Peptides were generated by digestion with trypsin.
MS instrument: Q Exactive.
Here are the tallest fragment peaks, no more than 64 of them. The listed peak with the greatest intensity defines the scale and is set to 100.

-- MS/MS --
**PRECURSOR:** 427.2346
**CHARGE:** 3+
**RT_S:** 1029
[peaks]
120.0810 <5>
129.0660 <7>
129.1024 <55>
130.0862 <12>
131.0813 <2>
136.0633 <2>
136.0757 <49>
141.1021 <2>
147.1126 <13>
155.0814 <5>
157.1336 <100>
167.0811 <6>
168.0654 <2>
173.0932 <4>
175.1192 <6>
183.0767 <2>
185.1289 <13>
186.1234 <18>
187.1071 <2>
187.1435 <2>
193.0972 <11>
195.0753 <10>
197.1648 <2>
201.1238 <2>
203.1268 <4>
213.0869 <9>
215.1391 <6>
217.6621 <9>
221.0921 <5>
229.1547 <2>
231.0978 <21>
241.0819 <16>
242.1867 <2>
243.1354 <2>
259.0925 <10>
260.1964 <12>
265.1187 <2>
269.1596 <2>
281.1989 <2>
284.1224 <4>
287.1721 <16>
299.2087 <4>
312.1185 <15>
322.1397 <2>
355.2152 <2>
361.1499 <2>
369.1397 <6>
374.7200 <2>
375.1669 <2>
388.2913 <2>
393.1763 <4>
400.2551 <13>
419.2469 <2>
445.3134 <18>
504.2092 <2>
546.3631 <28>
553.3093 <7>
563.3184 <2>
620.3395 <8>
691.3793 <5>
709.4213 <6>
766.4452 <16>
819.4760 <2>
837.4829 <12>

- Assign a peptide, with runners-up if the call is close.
  AIEEAGYTGKIK (prob. 0.99)

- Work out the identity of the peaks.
  129.07 = internal AG, 129.10 = y1-H2O, 130.09 = y1-NH3, 136.08 = immonium Y, 147.11 = y1, 157.13 = a2, 185.13 = b2, 186.12 = internal GK, 193.10 = internal GY-CO, 215.14 = internal IE-CO, 221.09 = internal GY, 231.10 = internal EE-CO, 241.08 = internal EE-H2O, 242.19 = y2-H2O, 243.14 = internal IE, 259.09 = internal EE, 260.20 = y2, 265.12 = internal YT, 269.16 = internal TGK-H2O, 287.17 = internal TGK, 299.21 = internal GKI, 322.14 = internal GYT, 355.22 = y6++, 374.72 = y7-H2O++, 388.29 = y3, 393.18 = internal AGYT, 400.26 = internal TGKI, 419.25 = y8++, 445.31 = y4, 546.36 = y5, 709.42 = y6, 766.45 = y7, 819.48 = y8-H2O, 837.48 = y8